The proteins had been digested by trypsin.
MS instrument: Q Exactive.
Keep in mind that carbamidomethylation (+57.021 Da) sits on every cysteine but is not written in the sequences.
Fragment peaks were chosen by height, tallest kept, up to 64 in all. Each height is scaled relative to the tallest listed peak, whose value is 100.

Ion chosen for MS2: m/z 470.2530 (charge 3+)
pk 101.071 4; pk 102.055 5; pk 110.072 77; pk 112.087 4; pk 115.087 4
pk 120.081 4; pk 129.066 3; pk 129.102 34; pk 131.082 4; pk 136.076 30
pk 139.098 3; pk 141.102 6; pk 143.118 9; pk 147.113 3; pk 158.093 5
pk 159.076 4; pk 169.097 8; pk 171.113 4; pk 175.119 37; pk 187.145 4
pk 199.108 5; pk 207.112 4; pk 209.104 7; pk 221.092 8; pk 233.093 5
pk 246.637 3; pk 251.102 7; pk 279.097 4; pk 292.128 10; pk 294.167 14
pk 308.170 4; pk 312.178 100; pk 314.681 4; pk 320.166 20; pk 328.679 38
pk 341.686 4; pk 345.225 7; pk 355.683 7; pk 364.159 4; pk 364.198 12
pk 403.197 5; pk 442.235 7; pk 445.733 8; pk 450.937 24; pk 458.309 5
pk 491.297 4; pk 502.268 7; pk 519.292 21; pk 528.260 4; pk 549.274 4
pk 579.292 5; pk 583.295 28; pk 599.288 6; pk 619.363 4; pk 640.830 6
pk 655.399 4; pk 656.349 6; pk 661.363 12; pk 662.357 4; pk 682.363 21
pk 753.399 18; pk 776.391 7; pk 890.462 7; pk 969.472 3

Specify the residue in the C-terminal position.
R = arginine.

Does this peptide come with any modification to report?
Nope.

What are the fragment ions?
175.119 y_1 +R
312.178 y_2 +H
583.295 y_5 +GVD
682.363 y_6 +V
341.686 y_6²⁺
753.399 y_7 +A
890.462 y_8 +H
445.733 y_8²⁺
640.830 y_12²⁺
519.292 b_5
656.349 b_6 +H
328.679 b_6²⁺
364.198 b_7²⁺ +A
158.093 y_1-NH3
294.167 y_2-H2O
169.097 b_2-NH3
403.197 b_4-NH3
502.268 b_5-NH3
320.166 b_6-NH3²⁺
355.683 b_7-NH3²⁺
491.297 a_5
143.118 internal AV-CO
171.113 internal AV
209.104 internal HA
221.092 internal GY
292.128 internal GYA
308.170 internal AVH
110.072 immonium H
112.087 immonium R-NH3
136.076 immonium Y

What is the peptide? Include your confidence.
KGYAVHAVGVDHR (0.99)

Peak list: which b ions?
b5, b6 and b7.

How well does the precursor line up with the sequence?
Error in ppm: 0.0 (calculated m/z 470.2530).

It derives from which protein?
Ribonuclease Z (rnz, Q1DEJ2), residues 128 to 140.

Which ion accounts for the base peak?
The m/z 312.178 peak is y_2, meaning the last 2 residues (HR), charge 1+.